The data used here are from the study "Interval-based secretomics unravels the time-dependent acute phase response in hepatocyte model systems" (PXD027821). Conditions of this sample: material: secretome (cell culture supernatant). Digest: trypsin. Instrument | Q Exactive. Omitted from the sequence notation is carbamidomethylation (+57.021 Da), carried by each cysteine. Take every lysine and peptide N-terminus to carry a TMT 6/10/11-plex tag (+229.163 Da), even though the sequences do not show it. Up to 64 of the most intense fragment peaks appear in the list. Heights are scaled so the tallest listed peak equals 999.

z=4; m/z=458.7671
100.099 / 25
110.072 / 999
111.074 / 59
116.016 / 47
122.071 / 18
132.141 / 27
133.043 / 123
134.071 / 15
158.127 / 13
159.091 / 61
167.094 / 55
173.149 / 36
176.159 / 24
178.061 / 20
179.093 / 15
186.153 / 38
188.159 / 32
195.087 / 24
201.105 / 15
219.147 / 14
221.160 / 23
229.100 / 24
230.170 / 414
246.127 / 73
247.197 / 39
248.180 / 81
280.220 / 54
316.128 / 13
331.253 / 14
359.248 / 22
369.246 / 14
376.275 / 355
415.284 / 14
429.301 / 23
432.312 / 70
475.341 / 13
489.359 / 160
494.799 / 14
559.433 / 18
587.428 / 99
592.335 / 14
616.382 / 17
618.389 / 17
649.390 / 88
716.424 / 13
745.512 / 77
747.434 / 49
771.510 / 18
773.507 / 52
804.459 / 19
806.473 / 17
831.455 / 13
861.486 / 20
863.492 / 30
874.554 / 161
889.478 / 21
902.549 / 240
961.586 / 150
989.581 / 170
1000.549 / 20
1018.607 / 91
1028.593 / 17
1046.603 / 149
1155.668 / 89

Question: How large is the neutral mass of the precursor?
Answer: 1831.039 Da. Working: subtract the proton mass 1.00728 from the m/z, then multiply by 4.

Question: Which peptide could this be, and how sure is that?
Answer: KWESGHCLK [99%]

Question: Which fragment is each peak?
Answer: imm. H (110.072); imm. H isotope (111.074); imm. C(cam) (133.043); imm. W (159.091); internal GH-CO (167.094); internal GH (195.087); intact tag (230.170); internal WE (316.128); y1-NH3 (359.248); y1 (376.275); y2 (489.359); a1 (559.433); b1 (587.428); b6²⁺ (592.335); y3 (649.390); a2 (745.512); b2 (773.507); a3 (874.554); b3 (902.549); a4 (961.586); b4 (989.581); a5 (1018.607); b5-H2O (1028.593); b5 (1046.603)

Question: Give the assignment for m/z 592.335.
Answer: Peak at m/z 592.335, assigned b6²⁺: the first 6 residues (KWESGH), charge 2+.

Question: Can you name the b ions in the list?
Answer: b1, b2, b3, b4, b5 and b6.